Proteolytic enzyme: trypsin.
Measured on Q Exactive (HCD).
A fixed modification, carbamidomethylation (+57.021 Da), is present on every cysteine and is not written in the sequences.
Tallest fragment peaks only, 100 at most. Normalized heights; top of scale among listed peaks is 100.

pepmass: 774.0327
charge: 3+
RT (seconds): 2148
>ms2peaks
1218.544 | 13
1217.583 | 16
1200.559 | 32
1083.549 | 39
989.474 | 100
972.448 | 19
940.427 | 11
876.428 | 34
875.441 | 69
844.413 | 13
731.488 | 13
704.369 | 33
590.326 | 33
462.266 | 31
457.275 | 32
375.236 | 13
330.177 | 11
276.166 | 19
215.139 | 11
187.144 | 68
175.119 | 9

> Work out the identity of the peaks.
y1 +R at 175.119, y2 +T at 276.166, y3 +V at 375.236, y4 +S at 462.266, y5 +Q at 590.326, y6 +N at 704.369, y8 +GN at 875.441, y9 +N at 989.474, y11 +DL at 1217.583, b2 +TL at 215.139, b3 +K[+114.0429] at 457.275, b7 at 844.413, b10 +MQD at 1218.544, y9-NH3 at 972.448, y11-NH3 at 1200.559, a2 at 187.144, internal K[+114.0429]S at 330.177

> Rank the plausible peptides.
1. TLK[+114.0429]SQGDMQDLNGNNQSVTR (prob. 99%)

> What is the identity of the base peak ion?
What appears at m/z 989.474 is y9, namely the last 9 residues (NGNNQSVTR), charge 1+.

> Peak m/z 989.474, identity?
m/z 989.474 is identified as y9, representing the last 9 residues (NGNNQSVTR), charge 1+.